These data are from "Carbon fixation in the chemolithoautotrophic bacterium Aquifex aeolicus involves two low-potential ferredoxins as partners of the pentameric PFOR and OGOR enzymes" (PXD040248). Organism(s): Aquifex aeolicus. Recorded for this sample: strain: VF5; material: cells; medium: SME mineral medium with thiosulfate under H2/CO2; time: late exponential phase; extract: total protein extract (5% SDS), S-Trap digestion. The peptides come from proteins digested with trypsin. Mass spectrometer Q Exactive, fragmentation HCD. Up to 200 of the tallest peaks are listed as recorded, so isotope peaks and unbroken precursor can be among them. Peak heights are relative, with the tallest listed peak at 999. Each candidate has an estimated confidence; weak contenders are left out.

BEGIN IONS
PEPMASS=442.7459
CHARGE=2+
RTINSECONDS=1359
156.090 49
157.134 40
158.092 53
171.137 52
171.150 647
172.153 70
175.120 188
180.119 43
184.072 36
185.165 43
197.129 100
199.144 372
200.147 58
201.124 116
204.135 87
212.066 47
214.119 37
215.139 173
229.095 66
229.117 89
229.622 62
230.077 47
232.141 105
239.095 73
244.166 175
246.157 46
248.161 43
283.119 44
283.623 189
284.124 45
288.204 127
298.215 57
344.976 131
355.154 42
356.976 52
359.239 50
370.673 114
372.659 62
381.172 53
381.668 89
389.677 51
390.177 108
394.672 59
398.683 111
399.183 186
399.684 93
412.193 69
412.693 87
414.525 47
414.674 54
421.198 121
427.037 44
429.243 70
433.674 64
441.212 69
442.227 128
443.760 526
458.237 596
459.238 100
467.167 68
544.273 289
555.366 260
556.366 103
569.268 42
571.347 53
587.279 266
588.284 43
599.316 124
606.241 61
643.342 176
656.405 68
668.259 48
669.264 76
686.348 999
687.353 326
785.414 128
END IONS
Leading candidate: VVVEPEGR
Reliability: very high, 99%
Lower-ranked matches: nothing close
Modifications: none
Elemental formula: C38H65N11O13
Monoisotopic mass: 883.4763 Da
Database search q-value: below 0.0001
Protein match: mannose-1-phosphate guanylyltransferase (xanB, O66852)
Position in protein: 78-85
Protein's organism: Aquifex aeolicus
Measured neutral mass: 883.477 Da
Assignments: y1-NH3 (158.09); a2 (171.15); a2 isotope (172.15); y1 (175.12); b2 (199.14); b2 isotope (200.15); int(VE-CO) (201.12); int(VE) (229.12); y4^2 (229.62); y2 (232.14); int(PEG) (284.12); b3 (298.22); y4 (458.24); y4 isotope (459.24); y5-H2O (569.27); y5 (587.28); y5 isotope (588.28); y6 (686.35); y6 isotope (687.35); y7 (785.41)